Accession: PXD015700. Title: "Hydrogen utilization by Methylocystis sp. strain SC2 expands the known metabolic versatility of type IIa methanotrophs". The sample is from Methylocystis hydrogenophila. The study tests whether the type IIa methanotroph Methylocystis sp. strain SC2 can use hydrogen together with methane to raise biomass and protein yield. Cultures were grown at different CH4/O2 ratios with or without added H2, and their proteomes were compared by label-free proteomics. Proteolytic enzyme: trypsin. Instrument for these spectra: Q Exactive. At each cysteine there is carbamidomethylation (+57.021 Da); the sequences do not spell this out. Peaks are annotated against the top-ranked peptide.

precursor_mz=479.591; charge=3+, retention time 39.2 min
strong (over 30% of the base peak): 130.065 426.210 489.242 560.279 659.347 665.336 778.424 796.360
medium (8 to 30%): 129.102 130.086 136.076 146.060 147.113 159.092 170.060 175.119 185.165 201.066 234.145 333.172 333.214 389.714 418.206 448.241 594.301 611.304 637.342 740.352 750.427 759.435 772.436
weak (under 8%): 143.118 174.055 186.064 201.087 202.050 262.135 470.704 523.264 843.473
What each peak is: 175.12 y(1) | 418.21 y(3) | 489.24 y(4) | 560.28 y(5) | 659.35 y(6) | 772.44 y(7) | 843.47 y(8) | 426.21 b(4) | 523.26 b(5) | 262.14 b(5)²⁺ | 594.30 b(6) | 665.34 b(7) | 333.17 b(7)²⁺ | 778.42 b(8) | 389.71 b(8)²⁺ | 637.34 a(7) | 750.43 a(8)
Possible identities:
1. RPGDPAAIVAANER	99%
Mods: none; Elemental formula: C60H101N21O20; Share of listed intensity explained: 60%; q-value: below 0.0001; Protein match: UDP-glucose 4-epimerase (galE, A0ABX6ELG7); Location: 283-296